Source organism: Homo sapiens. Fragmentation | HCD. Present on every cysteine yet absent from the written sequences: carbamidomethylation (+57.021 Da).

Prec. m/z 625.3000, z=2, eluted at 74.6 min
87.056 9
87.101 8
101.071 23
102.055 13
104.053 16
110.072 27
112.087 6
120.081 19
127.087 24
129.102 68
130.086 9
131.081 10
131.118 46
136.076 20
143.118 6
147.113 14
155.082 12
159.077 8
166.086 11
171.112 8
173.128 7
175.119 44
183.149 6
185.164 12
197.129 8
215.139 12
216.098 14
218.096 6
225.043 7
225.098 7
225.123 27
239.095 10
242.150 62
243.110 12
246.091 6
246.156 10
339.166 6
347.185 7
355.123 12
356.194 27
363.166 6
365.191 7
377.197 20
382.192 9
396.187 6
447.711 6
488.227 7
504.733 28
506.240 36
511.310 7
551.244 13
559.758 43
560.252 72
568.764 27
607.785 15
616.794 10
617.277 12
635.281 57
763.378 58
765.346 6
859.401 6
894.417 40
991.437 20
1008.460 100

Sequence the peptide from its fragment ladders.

Precursor: m/z 625.3000; charge: 2+; neutral mass: 1248.585 Da.

From the C-terminus, the y series, with water plus one proton (19.018) as its origin:
y1 175.119: +156.101 = R
y2 246.156: +71.037 = A
y3 377.197: +131.041 = M
y4 506.240: +129.043 = E
y5 635.281: +129.041 = E
y6 763.378: +128.097 = K
y7 894.417: +131.039 = M
y8 1008.460: +114.043 = N
Last y -> MH+ (whole peptide): 241.13 = a gap that could be L/I + Q

b ladder from the N-terminus, baseline proton = 1.007:
b2 242.150: +241.143 = a gap that could be L/I + Q
b3 356.194: +114.044 = N

These steps get as far as [gap 241.143]NMKEEMAR, leaving the gaps open.

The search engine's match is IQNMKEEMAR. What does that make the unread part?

241.143 Da is IQ, whose residues add up to 241.143.
Whole peptide: calculated 1248.595 Da, measured 1248.585.

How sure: strong, 90%
Identified fragments:
- 175.119: y1
- 246.156: y2
- 377.197: y3
- 506.240: y4
- 635.281: y5
- 763.378: y6
- 382.192: y6++
- 894.417: y7
- 447.711: y7++
- 1008.460: y8
- 504.733: y8++
- 568.764: y9++
- 242.150: b2
- 356.194: b3
- 488.227: y4-H2O
- 617.277: y5-H2O
- 991.437: y8-NH3
- 559.758: y9-H2O++
- 560.252: y9-NH3++
- 225.123: b2-NH3
- 339.166: b3-NH3
- 616.794: precursor-NH3++
- 218.096: internal NM-CO
- 243.110: internal QN
- 246.091: internal NM
- 87.056: N immonium
- 101.071: Q immonium
- 102.055: E immonium
- 104.053: M immonium
- 112.087: R-NH3 immonium